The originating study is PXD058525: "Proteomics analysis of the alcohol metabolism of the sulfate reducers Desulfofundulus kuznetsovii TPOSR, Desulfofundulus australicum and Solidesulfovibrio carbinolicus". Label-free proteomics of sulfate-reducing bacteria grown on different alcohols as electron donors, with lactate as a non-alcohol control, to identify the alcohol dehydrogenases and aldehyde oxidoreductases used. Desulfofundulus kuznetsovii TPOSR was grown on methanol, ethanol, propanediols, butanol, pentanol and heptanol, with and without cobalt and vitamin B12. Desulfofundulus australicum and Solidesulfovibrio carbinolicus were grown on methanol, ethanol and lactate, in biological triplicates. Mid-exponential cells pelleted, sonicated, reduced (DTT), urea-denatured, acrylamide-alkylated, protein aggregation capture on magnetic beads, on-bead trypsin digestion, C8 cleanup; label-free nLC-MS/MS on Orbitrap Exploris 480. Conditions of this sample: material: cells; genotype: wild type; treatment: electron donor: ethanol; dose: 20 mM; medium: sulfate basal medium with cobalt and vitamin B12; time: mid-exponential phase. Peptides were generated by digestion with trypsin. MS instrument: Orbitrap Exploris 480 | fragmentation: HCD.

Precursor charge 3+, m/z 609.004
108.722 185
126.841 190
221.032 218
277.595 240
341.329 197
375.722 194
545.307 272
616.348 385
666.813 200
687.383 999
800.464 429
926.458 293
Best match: AGAADQALVEVLAADLAAR (confidence 0.90)
Modifications: none
Molecular formula: C78H133N23O27
Explained intensity: 63%
Bonds covered: 5 of 18
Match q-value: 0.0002
From protein: Adenylate cyclase (C3Y92_11700, A0A4P6HKZ8)
Position in protein: 348-366
Stretches of unproven order: A1-E10, D15-R19
Fragment matches:
- y5, 545.307
- y6, 616.348
- y7, 687.383
- y8, 800.464
- b10, 926.458